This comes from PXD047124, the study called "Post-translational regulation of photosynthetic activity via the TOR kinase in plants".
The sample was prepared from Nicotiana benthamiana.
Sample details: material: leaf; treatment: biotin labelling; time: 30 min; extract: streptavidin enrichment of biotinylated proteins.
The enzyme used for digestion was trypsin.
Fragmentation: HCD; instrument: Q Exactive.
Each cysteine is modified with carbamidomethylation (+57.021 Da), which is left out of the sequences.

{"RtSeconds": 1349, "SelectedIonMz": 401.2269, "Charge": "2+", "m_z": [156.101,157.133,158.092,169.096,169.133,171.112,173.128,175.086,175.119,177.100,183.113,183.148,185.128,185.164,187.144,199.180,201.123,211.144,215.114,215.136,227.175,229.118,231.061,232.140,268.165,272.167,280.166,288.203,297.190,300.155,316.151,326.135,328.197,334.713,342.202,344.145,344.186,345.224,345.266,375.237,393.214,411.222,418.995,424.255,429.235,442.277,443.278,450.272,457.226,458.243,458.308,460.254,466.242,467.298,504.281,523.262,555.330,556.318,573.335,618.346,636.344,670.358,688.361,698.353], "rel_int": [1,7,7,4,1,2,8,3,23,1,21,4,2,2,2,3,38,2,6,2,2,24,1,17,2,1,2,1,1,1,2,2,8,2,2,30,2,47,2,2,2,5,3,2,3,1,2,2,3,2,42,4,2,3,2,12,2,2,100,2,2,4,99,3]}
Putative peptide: LDDIIGR - very high
Elemental formula: C34H60N10O12; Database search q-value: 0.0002
Assignments: 573.335 is y5 | 688.361 is y6 | 345.224 is y3 | 458.308 is y4 | 201.123 is a2 | 344.145 is b3 | 229.118 is b2 | 175.119 is y1 | 232.140 is y2 | 328.197 is y3-NH3 | 158.092 is y1-NH3 | 215.114 is y2-NH3 | 429.235 is a4 | 199.180 is internal II-CO | 457.226 is b4 | 171.112 is internal IG | 227.175 is internal II | 342.202 is internal DII | 316.151 is a3 | 326.135 is b3-H2O | 231.061 is internal DD